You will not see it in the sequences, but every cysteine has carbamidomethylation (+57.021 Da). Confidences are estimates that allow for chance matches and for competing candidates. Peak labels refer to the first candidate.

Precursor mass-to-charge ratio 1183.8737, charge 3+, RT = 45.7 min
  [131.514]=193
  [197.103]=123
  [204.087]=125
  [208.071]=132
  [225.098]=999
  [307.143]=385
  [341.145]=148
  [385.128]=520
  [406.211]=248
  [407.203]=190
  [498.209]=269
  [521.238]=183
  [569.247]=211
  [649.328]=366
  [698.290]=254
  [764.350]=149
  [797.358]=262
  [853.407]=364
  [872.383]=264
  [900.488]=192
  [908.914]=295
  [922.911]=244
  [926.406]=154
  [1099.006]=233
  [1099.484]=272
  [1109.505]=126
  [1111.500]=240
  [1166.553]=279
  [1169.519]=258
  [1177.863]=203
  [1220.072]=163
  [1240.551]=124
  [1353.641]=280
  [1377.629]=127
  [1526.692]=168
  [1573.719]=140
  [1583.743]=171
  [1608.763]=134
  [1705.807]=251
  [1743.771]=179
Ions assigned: 225.098 [b2]; 385.128 [b3]; 307.143 [y2]; 649.328 [y5]; 853.407 [y15++]; 1353.641 [b12]; 498.209 [b4]; 797.358 [b7]; 1169.519 [b10]; 698.290 [b6]; 1705.807 [y15]; 406.211 [y3]; 922.911 [b16++]; 1111.500 [y9]; 569.247 [b5]; 1177.863 [p-H2O+++]; 521.238 [y4]; 1526.692 [y27++]; 1220.072 [b22++]; 926.406 [b8]; 764.350 [y6]; 1608.763 [y14]; 1240.551 [b11]; 197.103 [a2]
Candidate: SHCIAEVEKDAIPENLPPLTADFAEDKDVCK, carrying a calcium ion in place of two protons (+37.947 Da) at an undetermined site
Confidence: 0.90
Source protein: Albumin (ALB, P02769) | Observed mass: 3548.599 Da

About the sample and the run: Sampled organism(s): Bos taurus. Sample conditions: strain: Holstein; material: rumen epithelium. For digestion, trypsin was used. Spectra were acquired by HCD fragmentation; the instrument was Q Exactive HF.